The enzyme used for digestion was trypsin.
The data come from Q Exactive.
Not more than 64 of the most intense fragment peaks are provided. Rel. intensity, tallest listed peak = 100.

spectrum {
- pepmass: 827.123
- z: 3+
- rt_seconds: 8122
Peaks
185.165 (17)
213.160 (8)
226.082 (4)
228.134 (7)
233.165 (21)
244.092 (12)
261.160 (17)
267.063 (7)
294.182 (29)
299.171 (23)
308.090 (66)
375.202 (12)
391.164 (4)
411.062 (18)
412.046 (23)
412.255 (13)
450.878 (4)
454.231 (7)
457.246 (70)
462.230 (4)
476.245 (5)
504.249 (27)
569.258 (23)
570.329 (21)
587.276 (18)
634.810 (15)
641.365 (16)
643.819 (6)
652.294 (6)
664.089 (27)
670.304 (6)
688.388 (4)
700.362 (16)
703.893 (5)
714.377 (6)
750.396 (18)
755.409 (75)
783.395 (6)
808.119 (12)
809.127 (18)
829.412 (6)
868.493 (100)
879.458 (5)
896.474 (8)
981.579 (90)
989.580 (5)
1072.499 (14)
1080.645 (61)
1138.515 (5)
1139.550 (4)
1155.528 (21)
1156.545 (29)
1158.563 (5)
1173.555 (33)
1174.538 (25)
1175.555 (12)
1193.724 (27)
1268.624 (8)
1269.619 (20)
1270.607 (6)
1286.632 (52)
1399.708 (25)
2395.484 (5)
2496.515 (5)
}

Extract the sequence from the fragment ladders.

Converting the precursor at m/z 827.123 (3+) to neutral mass gives 2478.347 Da.

From the C-terminus, the y series, with water plus one proton (19.018) as its origin:
y2 294.182: +275.164 = tentatively F + K, order unknown
y3 457.246: +163.064 = Y
y4 570.329: +113.083 = L/I
y5 641.365: +71.036 = A
y6 755.409: +114.044 = N
y7 868.493: +113.084 = L/I
y8 981.579: +113.086 = L/I
y9 1080.645: +99.066 = V
y10 1193.724: +113.079 = L/I
Subtracting the last y ion from MH+: 1285.63 = a gap, not read here

b series from the N-terminal end, starting value H+ (1.007):
b2 261.160: +260.153 = tentatively F + L/I, order unknown
b3 375.202: +114.042 = N
b4 504.249: +129.047 = E
b6 714.377: +210.128 = tentatively L/I + P, order unknown
b7 829.412: +115.035 = D
b9 1072.499: +243.087 = tentatively D + Q, or E + N, or G + W, order unknown
b10 1173.555: +101.056 = T
b11 1286.632: +113.077 = L/I
b12 1399.708: +113.076 = L/I

Together the steps give {260.153}NE{210.128}D{243.087}TLLVLLNALY{275.164}, with each open stretch written as its mass. Leu and Ile weigh the same, so both are written L.

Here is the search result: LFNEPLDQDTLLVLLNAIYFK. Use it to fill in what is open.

LF accounts for the 260.153 gap (calc. 260.152).
PL accounts for the 210.128 gap (calc. 210.137).
QD accounts for the 243.087 gap (calc. 243.086).
FK accounts for the 275.164 gap (calc. 275.163).
Whole peptide: calculated 2478.341 Da, measured 2478.347.

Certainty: 0.99
Explained peaks:
185.165 int(LV-CO)
213.160 int(LV)
226.082 int(NE-H2O)
228.134 int(LN)
233.165 a2
244.092 int(NE)
261.160 b2
294.182 y2
299.171 int(LNA)
375.202 b3
391.164 int(FNE)
412.255 int(LLNA)
454.231 int(NEPL)
457.246 y3
504.249 b4
569.258 int(PLDQD)
570.329 y4
641.365 y5
670.304 int(PLDQDT)
714.377 b6
755.409 y6
829.412 b7
868.493 y7
981.579 y8
1072.499 b9
1080.645 y9
1155.528 b10-H2O
1173.555 b10
1193.724 y10
1268.624 b11-H2O
1269.619 b11-NH3
1286.632 b11
1399.708 b12